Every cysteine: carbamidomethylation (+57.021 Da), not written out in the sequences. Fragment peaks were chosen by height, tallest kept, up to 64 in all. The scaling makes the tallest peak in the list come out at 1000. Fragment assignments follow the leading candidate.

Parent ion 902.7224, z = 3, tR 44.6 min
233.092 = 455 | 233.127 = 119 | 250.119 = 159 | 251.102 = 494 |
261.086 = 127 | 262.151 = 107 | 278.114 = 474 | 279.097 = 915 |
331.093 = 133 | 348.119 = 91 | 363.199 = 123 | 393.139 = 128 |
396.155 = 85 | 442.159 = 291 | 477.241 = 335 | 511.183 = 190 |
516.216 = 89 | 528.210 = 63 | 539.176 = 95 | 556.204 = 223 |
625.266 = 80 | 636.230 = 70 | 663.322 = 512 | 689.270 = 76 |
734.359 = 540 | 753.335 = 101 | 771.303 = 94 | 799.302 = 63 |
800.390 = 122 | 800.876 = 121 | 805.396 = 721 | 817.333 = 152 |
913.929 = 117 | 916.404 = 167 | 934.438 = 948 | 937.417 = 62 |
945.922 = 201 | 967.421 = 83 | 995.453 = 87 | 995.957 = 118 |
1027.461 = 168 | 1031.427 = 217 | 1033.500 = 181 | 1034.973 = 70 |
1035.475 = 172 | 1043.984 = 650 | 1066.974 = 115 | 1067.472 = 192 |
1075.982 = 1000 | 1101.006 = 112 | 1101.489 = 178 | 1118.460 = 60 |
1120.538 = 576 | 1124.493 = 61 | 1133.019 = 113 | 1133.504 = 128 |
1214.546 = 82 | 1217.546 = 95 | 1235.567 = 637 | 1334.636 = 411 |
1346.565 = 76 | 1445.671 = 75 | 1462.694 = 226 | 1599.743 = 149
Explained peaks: 262.151: y2; 363.199: y3; 477.241: y4; 663.322: y5; 734.359: y6; 805.396: y7; 934.438: y8; 1033.500: y9; 1120.538: y10; 1235.567: y11; 1334.636: y12; 1462.694: y13; 1599.743: y14; 945.922: y17²⁺; 1027.461: y18²⁺; 1075.982: y19²⁺; 1214.546: y21²⁺; 279.097: b2; 442.159: b3; 556.204: b4; 1217.546: y11-H2O; 1445.671: y13-NH3; 913.929: y17-CH4SO²⁺; 937.417: y17-NH3²⁺; 995.453: y18-CH4SO²⁺; 1043.984: y19-CH4SO²⁺; 1066.974: y19-H2O²⁺; 1067.472: y19-NH3²⁺; 1124.493: y20-NH3²⁺; 261.086: b2-H2O; 539.176: b4-NH3; 636.230: b5-NH3; 251.102: a2; 528.210: a4; 250.119: YN-CO internal; 278.114: YN internal; 393.139: DYN internal; 689.270: PYGSM[+15.9949]H internal; 995.957: y18-CH4SO²⁺+i
Interpretation: YDYNPYGSM[+15.9949]HQVDSVEAAWNTSR
Posterior probability: 99%
Mods: oxidation on M9
Chemical formula: C117H164N32O41S
Calculated mass: 2705.1452 Da
Precursor mass error: +0.0 ppm
Explained intensity: 78%
Bonds covered: 18 of 22
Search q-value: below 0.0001
Protein: Glutamine synthetase (glnA, Q0RFE4)
Location: 143-165
Taxon: Frankia alni

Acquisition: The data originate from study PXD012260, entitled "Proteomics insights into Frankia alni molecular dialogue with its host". The analysed material came from Frankia alni ACN14a. Conditions of this sample: strain: ACN14a. The peptides come from proteins digested with trypsin. MS instrument: Q Exactive.